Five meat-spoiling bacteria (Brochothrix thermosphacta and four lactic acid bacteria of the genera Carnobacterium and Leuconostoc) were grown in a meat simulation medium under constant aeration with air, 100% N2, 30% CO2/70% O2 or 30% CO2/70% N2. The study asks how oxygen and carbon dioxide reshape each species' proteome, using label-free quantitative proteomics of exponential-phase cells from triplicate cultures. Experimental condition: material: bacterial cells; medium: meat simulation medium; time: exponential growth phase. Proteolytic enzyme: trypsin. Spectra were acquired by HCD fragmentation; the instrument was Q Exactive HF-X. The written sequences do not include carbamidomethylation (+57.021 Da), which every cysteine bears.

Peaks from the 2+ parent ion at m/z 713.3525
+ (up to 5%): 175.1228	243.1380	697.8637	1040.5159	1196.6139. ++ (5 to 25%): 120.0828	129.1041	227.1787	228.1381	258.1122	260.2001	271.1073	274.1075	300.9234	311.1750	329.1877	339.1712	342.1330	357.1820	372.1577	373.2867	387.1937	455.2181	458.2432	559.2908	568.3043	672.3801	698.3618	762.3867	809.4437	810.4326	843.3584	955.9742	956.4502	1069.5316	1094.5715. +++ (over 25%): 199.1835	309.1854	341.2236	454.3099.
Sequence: EAGVIIDNIETHD
Estimated probability: 0.99
Mods: none; Calculated monoisotopic mass: 1424.6783 Da; Matched intensity: 18%; Protein match: Phosphate acetyltransferase (pta, A0A1D2L2U4); Position in protein: 59-71; Organism: Brochothrix thermosphacta; Measured neutral mass: 1424.690 Da; Cleavage: one end was not made by the enzyme; Order not shown by the fragments: E1-G3, D7-E10, H12-D13
Fragment ions:
956.4502: y8
1069.5316: y9
258.1122: b3
357.1820: b4
339.1712: b4-H2O
843.3584: y7
329.1877: a4
372.1577: y3
271.1073: y2